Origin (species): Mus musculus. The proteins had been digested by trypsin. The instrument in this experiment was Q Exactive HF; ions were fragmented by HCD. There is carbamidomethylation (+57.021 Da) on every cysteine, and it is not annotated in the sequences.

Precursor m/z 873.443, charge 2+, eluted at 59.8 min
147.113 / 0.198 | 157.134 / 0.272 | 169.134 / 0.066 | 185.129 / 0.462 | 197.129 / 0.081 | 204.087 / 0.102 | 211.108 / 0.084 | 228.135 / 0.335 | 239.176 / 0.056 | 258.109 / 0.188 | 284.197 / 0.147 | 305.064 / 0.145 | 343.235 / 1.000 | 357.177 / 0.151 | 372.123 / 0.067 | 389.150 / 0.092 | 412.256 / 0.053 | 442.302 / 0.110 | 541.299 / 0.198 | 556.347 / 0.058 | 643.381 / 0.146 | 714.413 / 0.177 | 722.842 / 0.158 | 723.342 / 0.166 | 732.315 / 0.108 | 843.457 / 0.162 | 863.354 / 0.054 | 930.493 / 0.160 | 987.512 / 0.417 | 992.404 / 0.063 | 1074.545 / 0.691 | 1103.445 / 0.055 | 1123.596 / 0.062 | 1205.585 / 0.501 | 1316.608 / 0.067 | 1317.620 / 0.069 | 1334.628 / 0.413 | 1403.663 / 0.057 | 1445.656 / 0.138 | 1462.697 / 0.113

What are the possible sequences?
ALVQEMSGSEASNVPVK, probability 99%

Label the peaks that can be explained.
147.113 -> y1 | 157.134 -> a2 | 169.134 -> int. VP-28 | 185.129 -> b2 | 197.129 -> int. VP | 228.135 -> int. VQ | 258.109 -> int. QE | 284.197 -> b3 | 343.235 -> y3 | 357.177 -> int. VQE | 389.150 -> int. QEM | 412.256 -> b4 | 442.302 -> y4 | 541.299 -> b5 | 556.347 -> y5 | 643.381 -> y6 | 714.413 -> y7 | 722.842 -> y14-18^2 | 723.342 -> y14-18^2 13C | 843.457 -> y8 | 930.493 -> y9 | 987.512 -> y10 | 1074.545 -> y11 | 1205.585 -> y12 | 1316.608 -> y13-18 | 1317.620 -> y13-18 13C | 1334.628 -> y13 | 1445.656 -> y14-17 | 1462.697 -> y14

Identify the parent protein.
Complement C4-B (C4b, P01029), residues 386 to 402; the same sequence is also encoded elsewhere (other genes: 3).

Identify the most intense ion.
For m/z 343.235, the assignment is y3: the last 3 residues (PVK), charge 1+.

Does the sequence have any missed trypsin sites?
No.